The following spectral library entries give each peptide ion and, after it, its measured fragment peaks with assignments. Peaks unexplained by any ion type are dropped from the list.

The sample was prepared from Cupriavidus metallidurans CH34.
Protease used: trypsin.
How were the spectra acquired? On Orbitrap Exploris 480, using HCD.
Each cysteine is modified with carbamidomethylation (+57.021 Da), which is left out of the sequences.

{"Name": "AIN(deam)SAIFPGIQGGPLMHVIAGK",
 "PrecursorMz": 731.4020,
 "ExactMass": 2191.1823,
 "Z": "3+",
 "ms2": [[155.081, 0.24, "int PG"], [157.133, 1.00, "a(2)"], [171.113, 0.05, "int GI"], [183.149, 0.09, "int PL-28"], [185.056, 0.06, "int N(deam)S-18"], [185.128, 0.39, "b(2)"], [201.124, 0.05, "int IN(deam)-28"], [203.065, 0.06, "int N(deam)S"], [204.134, 0.14, "y(2)"], [211.144, 0.05, "int PL"], [229.117, 0.08, "int IN(deam)"], [242.150, 0.04, "int IQ"], [256.093, 0.29, "int N(deam)SA-18"], [268.165, 0.13, "int PGI"], [272.160, 0.08, "a(3)"], [274.103, 0.27, "int N(deam)SA"], [275.171, 0.25, "y(3)"], [300.154, 0.13, "b(3)"], [302.150, 0.09, "int FPG"], [359.193, 0.08, "a(4)"], [369.176, 0.11, "b(4)-18"], [387.188, 0.17, "b(4)"], [388.255, 0.17, "y(4)"], [396.224, 0.12, "int PGIQ"], [430.231, 0.05, "a(5)"], [440.214, 0.12, "b(5)-18"], [458.225, 0.13, "b(5)"], [487.325, 0.07, "y(5)"], [595.821, 0.05, "y(12)-17^2"], [624.384, 0.11, "y(6)"], [737.914, 0.38, "y(15)^2"], [755.425, 0.07, "y(7)"], [811.447, 0.12, "y(16)^2"], [965.565, 0.10, "y(9)"], [1022.577, 0.08, "y(10)"], [1079.599, 0.28, "y(11)"], [1190.636, 0.14, "y(12)-17"], [1207.659, 0.11, "y(12)"], [1377.777, 0.09, "y(14)"], [1474.820, 0.23, "y(15)"], [1475.819, 0.24, "y(15) iso1"]]}
Est. probability: 99%

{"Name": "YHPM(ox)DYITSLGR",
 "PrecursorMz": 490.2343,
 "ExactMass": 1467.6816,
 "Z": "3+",
 "ms2": [[158.093, 0.11, "y(1)-17"], [175.119, 0.55, "y(1)"], [232.140, 0.15, "y(2)"], [301.130, 0.28, "b(2)"], [345.223, 0.22, "y(3)"], [360.123, 0.29, "int PM(ox)D"], [432.254, 0.45, "y(4)"], [523.183, 0.19, "int PM(ox)DY"], [533.304, 1.00, "y(5)"], [646.378, 0.12, "y(6)"], [660.246, 0.24, "b(5)"], [823.301, 0.13, "b(6)"]]}
Est. probability: 98%